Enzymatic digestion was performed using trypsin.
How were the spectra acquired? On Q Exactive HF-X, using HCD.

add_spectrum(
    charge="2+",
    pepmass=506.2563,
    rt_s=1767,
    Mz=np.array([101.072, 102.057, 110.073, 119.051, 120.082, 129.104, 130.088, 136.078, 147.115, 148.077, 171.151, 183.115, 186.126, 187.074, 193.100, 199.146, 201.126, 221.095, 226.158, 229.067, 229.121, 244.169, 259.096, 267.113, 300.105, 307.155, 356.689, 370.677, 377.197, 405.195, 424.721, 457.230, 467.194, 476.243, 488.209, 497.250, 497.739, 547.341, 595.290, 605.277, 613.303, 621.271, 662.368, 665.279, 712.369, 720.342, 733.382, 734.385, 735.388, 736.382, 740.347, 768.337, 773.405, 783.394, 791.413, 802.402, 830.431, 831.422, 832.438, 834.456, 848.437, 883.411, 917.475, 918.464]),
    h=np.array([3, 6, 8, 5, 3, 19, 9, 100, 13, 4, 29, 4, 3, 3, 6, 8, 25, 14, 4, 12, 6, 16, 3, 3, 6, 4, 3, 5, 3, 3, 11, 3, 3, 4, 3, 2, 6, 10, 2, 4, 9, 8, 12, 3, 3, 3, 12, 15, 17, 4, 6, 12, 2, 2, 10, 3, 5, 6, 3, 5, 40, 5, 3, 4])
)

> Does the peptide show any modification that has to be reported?
None to report.

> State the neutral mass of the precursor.
Result 1010.498 Da; calc: (m/z − 1.00728) × 2.

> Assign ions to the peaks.
147.115  y1 +K
244.169  y2 +P
547.341  y4 +RF
662.368  y5 +D
791.413  y6 +E
848.437  y7 +G
424.721  y7++
221.095  b2 +YG
621.271  b5 +EDR
768.337  b6 +F
129.104  y1-H2O
130.088  y1-NH3
226.158  y2-H2O
773.405  y6-H2O
830.431  y7-H2O
193.100  a2
740.347  a6
497.250  precursor-H2O++
497.739  precursor-NH3++
187.074  internal-GE
102.057  Imm-E
120.082  Imm-F
136.078  Imm-Y

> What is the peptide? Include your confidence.
YGEDRFPK, 99%